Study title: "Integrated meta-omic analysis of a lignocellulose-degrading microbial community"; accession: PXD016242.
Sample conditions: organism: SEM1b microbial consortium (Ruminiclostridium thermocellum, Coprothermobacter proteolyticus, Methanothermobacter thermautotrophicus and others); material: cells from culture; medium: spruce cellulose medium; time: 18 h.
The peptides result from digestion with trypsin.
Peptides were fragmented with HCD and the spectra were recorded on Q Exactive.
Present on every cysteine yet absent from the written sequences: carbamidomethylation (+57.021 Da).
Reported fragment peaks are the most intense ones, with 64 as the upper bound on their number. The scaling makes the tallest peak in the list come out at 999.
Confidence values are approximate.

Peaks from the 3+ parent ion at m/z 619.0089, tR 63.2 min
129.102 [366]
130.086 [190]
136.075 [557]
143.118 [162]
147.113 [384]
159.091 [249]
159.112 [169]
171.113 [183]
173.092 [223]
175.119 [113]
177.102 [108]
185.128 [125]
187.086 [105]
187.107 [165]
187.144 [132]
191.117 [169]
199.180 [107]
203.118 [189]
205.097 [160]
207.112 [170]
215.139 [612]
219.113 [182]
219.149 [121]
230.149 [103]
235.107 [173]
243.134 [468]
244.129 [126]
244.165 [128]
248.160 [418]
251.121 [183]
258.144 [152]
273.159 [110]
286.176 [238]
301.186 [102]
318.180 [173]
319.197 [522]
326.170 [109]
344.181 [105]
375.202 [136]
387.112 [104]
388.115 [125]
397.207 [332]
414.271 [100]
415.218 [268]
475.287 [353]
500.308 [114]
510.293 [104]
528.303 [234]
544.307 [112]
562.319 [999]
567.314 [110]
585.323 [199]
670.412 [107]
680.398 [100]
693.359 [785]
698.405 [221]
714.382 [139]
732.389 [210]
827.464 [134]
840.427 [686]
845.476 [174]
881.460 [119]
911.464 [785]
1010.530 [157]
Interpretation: LETAIIGFVAFMSGVATK
Estimated probability: 98%
Chemical formula: C86H139N19O24S
Precursor mass error: +4.7 ppm
Protein: nicotinate phosphoribosyltransferase (pncB, B5Y9D9)
Protein's organism: Coprothermobacter proteolyticus
Order not fixed by the main ion series: L1-E2, I6-G7, G14-V15
Matched peaks:
- 562.319: y6
- 693.359: y7
- 911.464: y9
- 840.427: y8
- 215.139: a2
- 319.197: y3
- 243.134: b2
- 248.160: y2
- 147.113: y1
- 129.102: y1-H2O
- 475.287: y5
- 397.207: b4-H2O
- 415.218: b4
- 286.176: int(TAI)
- 528.303: b5
- 173.092: int(TA)
- 698.405: b7
- 130.086: y1-NH3
- 171.113: int(IG)
- 219.113: int(AF)
- 845.476: b8
- 318.180: int(IGF)
- 191.117: int(AF-CO)
- 143.118: int(IG-CO)
- 205.097: int(GF)
- 1010.530: y10
- 375.202: int(GFVA)
- 827.464: b8-H2O
- 244.129: int(SGV)
- 185.128: int(AI)
- 500.308: a5
- 544.307: y6-H2O
- 326.170: b3-H2O
- 177.102: int(GF-CO)
- 670.412: a7
- 344.181: b3
- 510.293: b5-H2O
- 230.149: y2-H2O
- 301.186: y3-H2O
- 680.398: b7-H2O